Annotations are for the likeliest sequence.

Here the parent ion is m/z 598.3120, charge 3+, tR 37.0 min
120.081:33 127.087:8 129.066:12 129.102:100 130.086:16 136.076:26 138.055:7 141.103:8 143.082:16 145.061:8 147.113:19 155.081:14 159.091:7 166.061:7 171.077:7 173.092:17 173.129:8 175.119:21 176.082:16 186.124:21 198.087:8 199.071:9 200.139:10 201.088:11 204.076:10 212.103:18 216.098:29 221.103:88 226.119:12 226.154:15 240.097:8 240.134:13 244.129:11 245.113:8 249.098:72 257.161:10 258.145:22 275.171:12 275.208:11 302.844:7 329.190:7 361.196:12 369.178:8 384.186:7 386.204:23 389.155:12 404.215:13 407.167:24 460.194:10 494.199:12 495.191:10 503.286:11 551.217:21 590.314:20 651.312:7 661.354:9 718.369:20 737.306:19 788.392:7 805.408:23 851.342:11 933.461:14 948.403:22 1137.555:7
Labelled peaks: {"y1": 147.113, "y2": 275.171, "y3": 404.215, "y4": 503.286, "y5": 590.314, "y6": 661.354, "y7": 718.369, "y8": 805.408, "y10": 933.461, "y12": 1137.555, "b2": 143.082, "b3": 244.129, "y1-H2O": 129.102, "y1-NH3": 130.086, "y2-H2O": 257.161, "y2-NH3": 258.145, "y3-H2O": 386.204, "b3-H2O": 226.119, "int(GAS-H2O)": 198.087, "int(GAS)": 216.098, "imm F": 120.081}
Top hit: AATNIGKGFGASGASVEQK (99%)
Formula: C76H125N23O27
Theoretical neutral mass: 1791.9115 Da
Matched intensity: 40%
Precursor neutral mass: 1791.914 Da

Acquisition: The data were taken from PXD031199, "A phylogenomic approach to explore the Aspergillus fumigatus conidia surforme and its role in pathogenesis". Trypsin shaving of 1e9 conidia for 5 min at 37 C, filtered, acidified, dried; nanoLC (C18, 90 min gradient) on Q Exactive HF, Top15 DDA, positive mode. Sample conditions: material: conidial surface peptides (trypsin shaving); medium: potato dextrose agar. Protease for the digest: trypsin. Instrument | Q Exactive HF.